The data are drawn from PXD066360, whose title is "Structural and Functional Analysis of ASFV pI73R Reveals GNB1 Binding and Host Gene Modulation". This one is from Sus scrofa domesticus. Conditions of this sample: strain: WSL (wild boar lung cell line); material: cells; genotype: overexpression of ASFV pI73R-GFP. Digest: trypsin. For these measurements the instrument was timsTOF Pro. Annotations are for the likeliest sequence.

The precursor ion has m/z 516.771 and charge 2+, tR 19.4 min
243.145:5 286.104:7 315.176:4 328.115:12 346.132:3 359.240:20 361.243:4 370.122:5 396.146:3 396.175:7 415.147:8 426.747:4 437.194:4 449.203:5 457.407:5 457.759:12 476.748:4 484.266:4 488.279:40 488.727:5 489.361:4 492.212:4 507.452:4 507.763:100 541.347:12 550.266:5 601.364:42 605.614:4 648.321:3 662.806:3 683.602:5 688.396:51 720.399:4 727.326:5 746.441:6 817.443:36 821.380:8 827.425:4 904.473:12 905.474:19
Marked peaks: 359.24 (y3+ +ALR), 488.28 (y4+ +E), 601.36 (y5+ +L), 688.40 (y6+ +S), 817.44 (y7+ +E), 904.47 (y8+ +S), 328.12 (b3-NH3+), 415.15 (b4-NH3+), 727.33 (b7-H2O+), 507.76 (p-H2O++)
Assignment: QSESLEALR (confidence 99%)
Mods: none; Molecular formula: C42H73N13O17; Share of listed intensity explained: 66%; Backbone bonds with an ion: 6 of 8; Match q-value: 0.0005; Measured neutral mass: 1031.527 Da